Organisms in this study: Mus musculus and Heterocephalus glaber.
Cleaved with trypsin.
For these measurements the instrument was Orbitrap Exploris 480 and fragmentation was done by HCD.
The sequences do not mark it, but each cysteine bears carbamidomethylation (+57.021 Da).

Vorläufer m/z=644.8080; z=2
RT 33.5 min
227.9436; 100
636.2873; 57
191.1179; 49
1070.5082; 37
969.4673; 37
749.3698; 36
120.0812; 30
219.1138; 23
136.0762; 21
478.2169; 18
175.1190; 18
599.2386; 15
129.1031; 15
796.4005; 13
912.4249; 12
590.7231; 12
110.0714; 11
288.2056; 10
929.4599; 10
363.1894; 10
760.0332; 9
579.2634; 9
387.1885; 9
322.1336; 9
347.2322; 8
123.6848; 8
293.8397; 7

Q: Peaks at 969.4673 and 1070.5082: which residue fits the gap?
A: The gap amounts to 101.0409; the matching residue is threonine (T) at residue mass 101.0477.

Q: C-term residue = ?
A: Lysine, K.

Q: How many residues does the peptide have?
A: 12 residues.

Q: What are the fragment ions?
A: 120.0812 (imm. F), 129.1031 (y1-H2O), 136.0762 (imm. Y), 191.1179 (a2), 219.1138 (b2), 363.1894 (y3), 387.1885 (internal LGTD), 478.2169 (y4), 579.2634 (y5), 636.2873 (y6), 749.3698 (y7), 912.4249 (y8), 969.4673 (y9), 1070.5082 (y10)

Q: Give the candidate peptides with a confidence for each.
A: AFTGYLGTDESK 99%

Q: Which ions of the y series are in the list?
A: y3, y4, y5, y6, y7, y8, y9 and y10.

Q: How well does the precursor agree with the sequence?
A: Compared with the calculated m/z (644.8064), the error amounts to +2.4 ppm.

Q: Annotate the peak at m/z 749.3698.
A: Ion: y7. m/z: 749.3698. Corresponds to the last 7 residues (LGTDESK), charge 1+.

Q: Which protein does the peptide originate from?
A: S-formylglutathione hydrolase (ESD, A0A0N8EUH6, Heterocephalus glaber), residues 187 to 198 (shared; other genes: 2).